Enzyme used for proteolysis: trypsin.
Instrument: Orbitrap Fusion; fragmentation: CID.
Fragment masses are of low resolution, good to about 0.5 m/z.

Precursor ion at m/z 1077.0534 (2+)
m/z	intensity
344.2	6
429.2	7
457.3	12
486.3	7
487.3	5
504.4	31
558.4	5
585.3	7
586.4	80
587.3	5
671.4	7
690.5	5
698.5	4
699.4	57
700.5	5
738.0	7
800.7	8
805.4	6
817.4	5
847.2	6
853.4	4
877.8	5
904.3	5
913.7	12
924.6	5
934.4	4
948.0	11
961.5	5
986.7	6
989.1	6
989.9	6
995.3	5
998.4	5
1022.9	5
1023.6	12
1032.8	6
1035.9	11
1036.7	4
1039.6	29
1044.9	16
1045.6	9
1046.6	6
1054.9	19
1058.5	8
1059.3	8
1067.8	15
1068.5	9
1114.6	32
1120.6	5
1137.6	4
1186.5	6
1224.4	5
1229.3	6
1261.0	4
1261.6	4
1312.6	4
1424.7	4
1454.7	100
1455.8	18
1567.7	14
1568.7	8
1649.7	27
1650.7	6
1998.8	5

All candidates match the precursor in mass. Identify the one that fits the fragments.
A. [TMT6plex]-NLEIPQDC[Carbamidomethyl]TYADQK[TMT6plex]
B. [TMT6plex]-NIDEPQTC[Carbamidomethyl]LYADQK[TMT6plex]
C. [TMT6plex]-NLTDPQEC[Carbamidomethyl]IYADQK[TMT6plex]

A ([TMT6plex]-NLEIPQDC[Carbamidomethyl]TYADQK[TMT6plex]).

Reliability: very high, 99%
Labelled peaks:
344.2: b1
429.2: a2
457.3: b2
486.3: y2-H2O
504.4: y2
558.4: a3
586.4: b3
587.3: b3 isotope
671.4: a4
690.5: y4
699.4: b4
700.5: b4 isotope
853.4: y5
924.6: b6
1039.6: b7
1067.8: precursor-H2O++
1114.6: y7
1454.7: y10
1455.8: y10 isotope
1567.7: y11
1568.7: y11 isotope
1649.7: b12
1650.7: b12 isotope